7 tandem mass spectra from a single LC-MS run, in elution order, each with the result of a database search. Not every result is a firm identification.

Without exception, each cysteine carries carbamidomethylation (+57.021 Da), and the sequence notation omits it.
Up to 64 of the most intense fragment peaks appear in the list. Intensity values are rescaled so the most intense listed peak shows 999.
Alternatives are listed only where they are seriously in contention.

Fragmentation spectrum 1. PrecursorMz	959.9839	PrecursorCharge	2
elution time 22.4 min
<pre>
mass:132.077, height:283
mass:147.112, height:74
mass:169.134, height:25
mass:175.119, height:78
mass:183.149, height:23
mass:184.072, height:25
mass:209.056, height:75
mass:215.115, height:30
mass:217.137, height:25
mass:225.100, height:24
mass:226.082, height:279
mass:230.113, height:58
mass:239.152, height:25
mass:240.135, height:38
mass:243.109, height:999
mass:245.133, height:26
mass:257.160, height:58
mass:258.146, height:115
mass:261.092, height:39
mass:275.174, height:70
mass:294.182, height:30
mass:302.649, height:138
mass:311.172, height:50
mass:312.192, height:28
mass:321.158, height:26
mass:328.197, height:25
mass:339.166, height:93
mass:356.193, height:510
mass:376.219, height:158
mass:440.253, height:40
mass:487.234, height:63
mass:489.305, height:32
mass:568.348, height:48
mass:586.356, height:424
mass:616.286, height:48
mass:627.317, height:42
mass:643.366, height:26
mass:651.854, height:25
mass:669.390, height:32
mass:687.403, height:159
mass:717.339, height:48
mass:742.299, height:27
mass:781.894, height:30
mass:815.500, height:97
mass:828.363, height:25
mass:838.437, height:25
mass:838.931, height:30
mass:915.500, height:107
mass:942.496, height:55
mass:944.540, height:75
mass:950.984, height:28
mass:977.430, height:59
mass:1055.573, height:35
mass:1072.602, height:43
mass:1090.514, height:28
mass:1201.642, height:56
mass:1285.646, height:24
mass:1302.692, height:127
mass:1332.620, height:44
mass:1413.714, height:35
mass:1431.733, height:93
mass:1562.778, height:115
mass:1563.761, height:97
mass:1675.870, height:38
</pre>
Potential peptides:
- NQIMETEQEKTPLTQK selected as M+1 (confidence 99%)
PTMs: none | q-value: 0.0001 | From protein: Calcium-transporting ATPase (EmuJ_000244800, A0A087W259)
Fragment annotation: y1 (147.112), a2 (215.115), internal IM-CO (217.137), b2-H2O (225.100), b2-NH3 (226.082), internal TQ (230.113), b2 (243.109), internal IM (245.133), y2-H2O (257.160), y2-NH3 (258.146), internal ME (261.092), y2 (275.174), internal TPL-H2O (294.182), internal TPL (312.192), a3 (328.197), b3-NH3 (339.166), b3 (356.193), y3 (376.219), internal PLTQ (440.253), b4 (487.234), y4 (489.305), y5-H2O (568.348), y5 (586.356), b5 (616.286), y11^2 (651.854), y6-H2O (669.390), y6 (687.403), y13^2 (781.894), y7 (815.500), b7-H2O (828.363), y14^2 (838.437), y14^2 13C (838.931), y8 (944.540), parent-NH3^2 (950.984), y9-NH3 (1055.573), y9 (1072.602), y10 (1201.642), y11-NH3 (1285.646), y11 (1302.692), b11 (1332.620), y12-H2O (1413.714), y12 (1431.733), y13 (1562.778), y14 (1675.870)

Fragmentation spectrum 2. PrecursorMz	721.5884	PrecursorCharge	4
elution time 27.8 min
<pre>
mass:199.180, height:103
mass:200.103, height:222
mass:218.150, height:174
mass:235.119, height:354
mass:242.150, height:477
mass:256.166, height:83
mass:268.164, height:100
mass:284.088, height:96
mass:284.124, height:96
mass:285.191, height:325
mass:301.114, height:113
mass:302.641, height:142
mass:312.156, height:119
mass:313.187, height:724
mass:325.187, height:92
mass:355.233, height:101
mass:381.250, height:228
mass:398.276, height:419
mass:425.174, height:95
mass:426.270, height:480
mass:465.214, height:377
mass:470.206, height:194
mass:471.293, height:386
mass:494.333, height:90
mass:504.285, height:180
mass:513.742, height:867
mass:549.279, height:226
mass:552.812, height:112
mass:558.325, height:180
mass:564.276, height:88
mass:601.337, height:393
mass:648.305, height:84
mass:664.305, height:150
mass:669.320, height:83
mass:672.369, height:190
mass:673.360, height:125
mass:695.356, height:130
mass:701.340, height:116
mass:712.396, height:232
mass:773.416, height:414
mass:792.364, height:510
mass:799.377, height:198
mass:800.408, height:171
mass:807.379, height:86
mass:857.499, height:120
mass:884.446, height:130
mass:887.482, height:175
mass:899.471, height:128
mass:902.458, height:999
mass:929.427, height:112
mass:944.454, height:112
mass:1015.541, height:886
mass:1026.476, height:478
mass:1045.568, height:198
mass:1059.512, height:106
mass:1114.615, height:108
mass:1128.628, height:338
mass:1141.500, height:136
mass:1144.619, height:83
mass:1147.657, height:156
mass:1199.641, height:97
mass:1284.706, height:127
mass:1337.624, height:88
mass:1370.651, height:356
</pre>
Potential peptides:
- GQDSVPETVHHVVCPVDPHQDTSWR selected as M+1 (confidence 90%)
PTMs: only the fixed ones | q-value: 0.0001 | From protein: ATP-dependent RNA helicase (EmuJ_000545600, A0A068Y0A4)
Fragment annotation: b3-NH3 (284.088), b3 (301.114), internal PVD (312.156), y7^2 (465.214), y8^2 (513.742), y4 (549.279), internal PETVH (564.276), y5 (664.305), y11^2 (669.320), internal PETVHH (701.340), y6 (792.364), y20^3 (799.377), y7 (929.427), y8 (1026.476), y9 (1141.500), y11 (1337.624)

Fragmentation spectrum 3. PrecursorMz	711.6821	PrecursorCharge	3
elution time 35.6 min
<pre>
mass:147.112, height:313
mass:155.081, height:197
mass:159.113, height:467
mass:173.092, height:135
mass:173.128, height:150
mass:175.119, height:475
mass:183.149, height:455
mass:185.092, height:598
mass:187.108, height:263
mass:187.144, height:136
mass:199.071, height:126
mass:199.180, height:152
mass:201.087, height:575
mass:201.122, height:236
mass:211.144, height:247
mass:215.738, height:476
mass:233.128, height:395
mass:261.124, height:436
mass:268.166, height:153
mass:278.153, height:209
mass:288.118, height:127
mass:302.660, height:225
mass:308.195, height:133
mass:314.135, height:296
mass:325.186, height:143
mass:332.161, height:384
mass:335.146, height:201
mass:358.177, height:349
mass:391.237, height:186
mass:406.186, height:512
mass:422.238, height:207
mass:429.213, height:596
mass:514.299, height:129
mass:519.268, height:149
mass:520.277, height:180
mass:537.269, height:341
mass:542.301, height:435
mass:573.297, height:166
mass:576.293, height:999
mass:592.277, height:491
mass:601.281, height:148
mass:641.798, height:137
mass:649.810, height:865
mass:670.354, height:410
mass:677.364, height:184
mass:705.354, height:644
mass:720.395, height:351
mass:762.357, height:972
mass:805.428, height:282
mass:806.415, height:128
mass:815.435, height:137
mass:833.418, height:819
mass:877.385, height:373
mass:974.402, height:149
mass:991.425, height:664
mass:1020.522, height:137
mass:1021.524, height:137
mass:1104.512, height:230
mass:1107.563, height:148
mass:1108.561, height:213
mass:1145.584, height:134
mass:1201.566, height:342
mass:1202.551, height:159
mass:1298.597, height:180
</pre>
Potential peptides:
- YPPYAIQPPLNDGEGLACR selected as M+2 (confidence 99%)
PTMs: only the fixed ones | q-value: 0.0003 | From protein: Ankyrin (A0A068Y9K1)
Fragment annotation: y1 (175.119), internal PL-CO (183.149), internal PL (211.144), a2 (233.128), b2 (261.124), internal PPL (308.195), internal PLN (325.186), internal PYA (332.161), y2 (335.146), b3 (358.177), y3 (406.186), internal PPLN (422.238), internal PPYA (429.213), y4 (519.268), internal PPLND (537.269), internal PPYAI (542.301), y5 (576.293), b5 (592.277), y11^2 (601.281), y12^2 (649.810), internal PPYAIQ (670.354), a6 (677.364), b6 (705.354), y7 (762.357), a7 (805.428), b7 (833.418), y8 (877.385), y9-NH3 (974.402), y9 (991.425), y10 (1104.512), y11 (1201.566), y12 (1298.597)

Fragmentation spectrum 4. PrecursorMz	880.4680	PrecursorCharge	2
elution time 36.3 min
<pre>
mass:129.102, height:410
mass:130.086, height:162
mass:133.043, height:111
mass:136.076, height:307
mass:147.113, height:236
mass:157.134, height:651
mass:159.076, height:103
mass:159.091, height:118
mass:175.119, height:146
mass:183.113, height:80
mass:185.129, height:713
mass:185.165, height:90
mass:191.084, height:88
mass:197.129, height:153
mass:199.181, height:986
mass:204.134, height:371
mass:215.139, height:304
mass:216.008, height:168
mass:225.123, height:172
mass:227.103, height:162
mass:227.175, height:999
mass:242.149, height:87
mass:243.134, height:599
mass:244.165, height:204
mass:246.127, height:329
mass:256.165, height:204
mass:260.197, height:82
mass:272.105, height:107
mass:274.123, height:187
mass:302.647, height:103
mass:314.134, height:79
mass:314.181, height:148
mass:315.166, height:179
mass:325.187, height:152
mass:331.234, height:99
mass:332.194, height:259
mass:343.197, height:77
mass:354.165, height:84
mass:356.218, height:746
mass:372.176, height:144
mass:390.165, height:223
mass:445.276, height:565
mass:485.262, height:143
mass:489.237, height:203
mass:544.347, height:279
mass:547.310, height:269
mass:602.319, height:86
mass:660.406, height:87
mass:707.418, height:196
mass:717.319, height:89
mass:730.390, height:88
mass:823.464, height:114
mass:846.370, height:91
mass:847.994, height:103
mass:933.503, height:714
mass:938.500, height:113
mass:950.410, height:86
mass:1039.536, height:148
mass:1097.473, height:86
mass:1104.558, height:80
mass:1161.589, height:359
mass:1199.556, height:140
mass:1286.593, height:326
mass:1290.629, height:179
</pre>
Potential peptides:
- ILELEGGNPEYVLQGK selected as M+1 (confidence 99%)
PTMs: none | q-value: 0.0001 | From protein: DnaJ Hsp40 subfamily C member (EmuJ_000121600, A0A087VYZ2)
Fragment annotation: y1-H2O (129.102), y1-NH3 (130.086), immonium Y (136.076), y1 (147.113), a2 (199.181), y2 (204.134), internal LE-CO (215.139), internal LE-H2O (225.123), internal PE (227.103), b2 (227.175), internal LQ (242.149), internal LE (243.134), y3-H2O (314.181), y3-NH3 (315.166), y3 (332.194), internal ELE-H2O (354.165), b3 (356.218), internal ELE (372.176), internal PEY (390.165), y4 (445.276), internal LELE (485.262), internal PEYV (489.237), y5 (544.347), internal PEYVL (602.319), y8 (933.503), y10 (1104.558), y11 (1161.589), y12 (1290.629)

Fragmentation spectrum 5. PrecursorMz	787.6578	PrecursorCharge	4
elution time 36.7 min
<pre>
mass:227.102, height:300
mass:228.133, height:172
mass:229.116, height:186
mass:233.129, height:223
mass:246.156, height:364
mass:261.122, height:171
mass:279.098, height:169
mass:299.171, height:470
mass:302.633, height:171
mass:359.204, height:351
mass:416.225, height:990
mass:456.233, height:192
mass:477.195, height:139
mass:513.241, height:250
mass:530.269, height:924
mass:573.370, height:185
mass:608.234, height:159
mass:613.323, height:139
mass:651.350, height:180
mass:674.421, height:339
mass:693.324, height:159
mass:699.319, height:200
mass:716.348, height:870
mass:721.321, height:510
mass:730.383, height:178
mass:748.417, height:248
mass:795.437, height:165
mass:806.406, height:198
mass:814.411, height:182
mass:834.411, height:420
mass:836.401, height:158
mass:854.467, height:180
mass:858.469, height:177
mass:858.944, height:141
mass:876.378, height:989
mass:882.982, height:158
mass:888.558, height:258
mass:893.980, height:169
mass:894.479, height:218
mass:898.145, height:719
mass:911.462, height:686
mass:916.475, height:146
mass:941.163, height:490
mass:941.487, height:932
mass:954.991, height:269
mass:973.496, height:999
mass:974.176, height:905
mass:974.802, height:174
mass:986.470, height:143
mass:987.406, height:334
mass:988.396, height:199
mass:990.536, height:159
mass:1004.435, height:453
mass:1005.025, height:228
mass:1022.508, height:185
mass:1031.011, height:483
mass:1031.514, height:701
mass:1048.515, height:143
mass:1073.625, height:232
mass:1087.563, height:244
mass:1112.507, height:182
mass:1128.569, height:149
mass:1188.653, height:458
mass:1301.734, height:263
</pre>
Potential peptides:
- EVPEMSRPQQTVPRPLYQVPYLYEAR selected as M+1 (confidence 90%)
PTMs: none | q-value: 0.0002 | From protein: SNase domain containing protein (EmuJ_001073700, A0A068YLF1)
Fragment annotation: b2 (229.116), y2 (246.156), y4-NH3^2 (261.122), y7^2 (456.233), y5 (651.350), y24^4 (730.383), y6 (814.411), y21^3 (854.467), y14^2 (882.982), y22^3 (898.145), y7 (911.462), y23^3 (941.163), y24^3 (973.496), b17^2 (1005.025)

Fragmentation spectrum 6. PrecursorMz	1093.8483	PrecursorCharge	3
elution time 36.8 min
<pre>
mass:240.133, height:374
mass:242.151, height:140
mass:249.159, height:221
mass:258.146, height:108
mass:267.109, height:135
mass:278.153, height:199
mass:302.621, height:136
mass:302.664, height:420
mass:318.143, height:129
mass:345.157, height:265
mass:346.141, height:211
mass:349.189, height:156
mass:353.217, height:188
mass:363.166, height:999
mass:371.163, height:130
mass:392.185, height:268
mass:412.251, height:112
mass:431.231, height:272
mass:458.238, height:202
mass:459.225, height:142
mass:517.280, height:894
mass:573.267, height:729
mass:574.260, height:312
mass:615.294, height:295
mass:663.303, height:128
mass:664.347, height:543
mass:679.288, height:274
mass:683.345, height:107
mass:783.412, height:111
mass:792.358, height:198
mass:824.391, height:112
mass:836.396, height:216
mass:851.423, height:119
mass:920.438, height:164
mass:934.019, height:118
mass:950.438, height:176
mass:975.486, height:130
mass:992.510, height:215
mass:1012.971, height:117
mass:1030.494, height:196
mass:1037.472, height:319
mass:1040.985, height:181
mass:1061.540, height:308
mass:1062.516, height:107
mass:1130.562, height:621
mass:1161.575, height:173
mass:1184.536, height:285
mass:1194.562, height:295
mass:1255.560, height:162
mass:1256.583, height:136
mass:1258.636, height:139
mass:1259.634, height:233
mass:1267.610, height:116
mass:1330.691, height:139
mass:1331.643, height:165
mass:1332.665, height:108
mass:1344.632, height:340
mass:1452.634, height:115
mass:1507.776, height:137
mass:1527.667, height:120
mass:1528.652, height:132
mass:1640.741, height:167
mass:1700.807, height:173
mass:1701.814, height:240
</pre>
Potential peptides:
- QAYIDPDLAEHEKQLGNTAFSNGDFPAAMK selected as M+1 (confidence 35%)
- QAYIDPDLAEHEKQLGN[+0.9840]TAFSNGDFPAAMK (confidence 25%)
- QAYIDPDLAEHEKQ[+0.9840]LGNTAFSNGDFPAAMK (confidence 20%)
- other (confidence 20%)
Fragment annotation (top candidate): internal PAA (240.133), internal QL (242.151), internal EK (258.146), internal EH (267.109), y2 (278.153), b3-H2O (345.157), b3-NH3 (346.141), y3 (349.189), b3 (363.166), b4-H2O (458.238), b4-NH3 (459.225), y5 (517.280), b5-H2O (573.267), y6 (664.347), y8 (836.396), y9 (950.438), y10 (1037.472), y11 (1184.536), y12 (1255.560), y25^2 (1344.632), y14-H2O (1452.634), y15 (1527.667)

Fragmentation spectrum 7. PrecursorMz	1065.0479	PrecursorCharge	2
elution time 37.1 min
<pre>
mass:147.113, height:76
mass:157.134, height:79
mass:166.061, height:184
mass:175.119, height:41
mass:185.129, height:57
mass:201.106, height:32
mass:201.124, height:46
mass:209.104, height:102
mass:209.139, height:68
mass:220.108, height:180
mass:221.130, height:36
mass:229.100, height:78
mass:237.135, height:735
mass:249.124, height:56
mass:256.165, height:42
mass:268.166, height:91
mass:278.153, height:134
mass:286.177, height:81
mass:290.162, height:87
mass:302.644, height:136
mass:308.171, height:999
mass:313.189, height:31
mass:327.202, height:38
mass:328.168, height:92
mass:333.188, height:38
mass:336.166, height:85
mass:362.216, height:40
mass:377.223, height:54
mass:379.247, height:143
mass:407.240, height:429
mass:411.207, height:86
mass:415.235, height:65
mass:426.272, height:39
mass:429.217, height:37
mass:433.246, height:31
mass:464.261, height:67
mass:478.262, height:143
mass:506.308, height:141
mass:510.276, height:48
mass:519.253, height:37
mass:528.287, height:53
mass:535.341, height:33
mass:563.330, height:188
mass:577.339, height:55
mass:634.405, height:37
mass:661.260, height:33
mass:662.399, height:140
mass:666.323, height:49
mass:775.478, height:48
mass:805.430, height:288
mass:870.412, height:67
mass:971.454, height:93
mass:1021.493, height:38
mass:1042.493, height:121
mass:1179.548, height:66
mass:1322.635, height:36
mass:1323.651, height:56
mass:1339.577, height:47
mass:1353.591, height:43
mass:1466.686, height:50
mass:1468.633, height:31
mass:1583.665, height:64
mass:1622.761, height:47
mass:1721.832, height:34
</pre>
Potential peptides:
- VHAVVGVLTDDTDPMVTVMK selected as M+2 (confidence 99%)
PTMs: none | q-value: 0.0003 | From protein: Proteasome 26s subunit subunit 4 atpase (EmuJ_001101900, A0A068YFB3)
Fragment annotation: y1 (147.113), internal PM-CO (201.106), internal VT (201.124), internal HA (209.104), a2 (209.139), internal PM (229.100), b2 (237.135), internal VVG (256.165), y2 (278.153), b3-H2O (290.162), b3 (308.171), internal AVVG (327.202), internal PMV (328.168), y3 (377.223), a4 (379.247), b4 (407.240), internal PMVT (429.217), b5 (506.308), internal PMVTV (528.287), b6 (563.330), y5 (577.339), a7 (634.405), b7 (662.399), b8 (775.478), y7 (805.430)

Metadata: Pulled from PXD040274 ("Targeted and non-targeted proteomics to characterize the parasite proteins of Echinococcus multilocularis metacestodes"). The sample is from Echinococcus multilocularis. Sample conditions: material: metacestode vesicle tissue; method: nanoLC C18, Q Exactive, data-dependent label-free. Digestion was done with trypsin. The technique used to fragment the peptides was HCD.